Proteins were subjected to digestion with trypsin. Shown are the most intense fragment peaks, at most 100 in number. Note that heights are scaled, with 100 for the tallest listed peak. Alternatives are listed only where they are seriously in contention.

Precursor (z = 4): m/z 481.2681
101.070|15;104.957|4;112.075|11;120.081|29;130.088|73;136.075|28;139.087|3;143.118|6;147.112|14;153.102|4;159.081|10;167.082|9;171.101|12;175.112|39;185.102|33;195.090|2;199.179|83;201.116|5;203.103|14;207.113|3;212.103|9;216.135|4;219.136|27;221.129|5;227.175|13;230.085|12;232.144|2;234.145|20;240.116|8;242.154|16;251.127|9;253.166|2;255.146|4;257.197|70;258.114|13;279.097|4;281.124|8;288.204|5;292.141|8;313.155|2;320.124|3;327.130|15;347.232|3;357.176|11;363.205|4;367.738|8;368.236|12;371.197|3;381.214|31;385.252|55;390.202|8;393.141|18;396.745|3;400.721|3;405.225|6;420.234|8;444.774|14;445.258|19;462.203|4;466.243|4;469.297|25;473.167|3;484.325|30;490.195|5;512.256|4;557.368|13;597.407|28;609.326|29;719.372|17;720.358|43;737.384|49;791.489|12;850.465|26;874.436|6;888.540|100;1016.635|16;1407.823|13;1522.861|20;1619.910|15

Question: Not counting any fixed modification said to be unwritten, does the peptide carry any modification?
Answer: No modifications to list.

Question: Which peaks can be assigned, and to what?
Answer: y2 = 288.20, y3 = 385.25, y4 = 484.33, y5 = 597.41, y6++ = 367.74, y7 = 791.49, y8 = 888.54, y8++ = 444.77, y9 = 1016.64, y12 = 1407.82, b2 = 203.10, PGH internal = 292.14, PND internal = 327.13, NDY internal = 393.14, PGHI internal = 405.23, KPGH internal = 420.23, PNDY internal = 490.20, imm Y = 136.08

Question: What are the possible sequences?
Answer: {"TTTPNDYLKPGHIVPLR": "high"}

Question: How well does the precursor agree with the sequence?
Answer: Calculated m/z 481.2678 implies an error of +0.6 ppm.

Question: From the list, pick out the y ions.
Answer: y2, y3, y4, y5, y6, y7, y8, y9 and y12.

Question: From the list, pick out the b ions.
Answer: b2.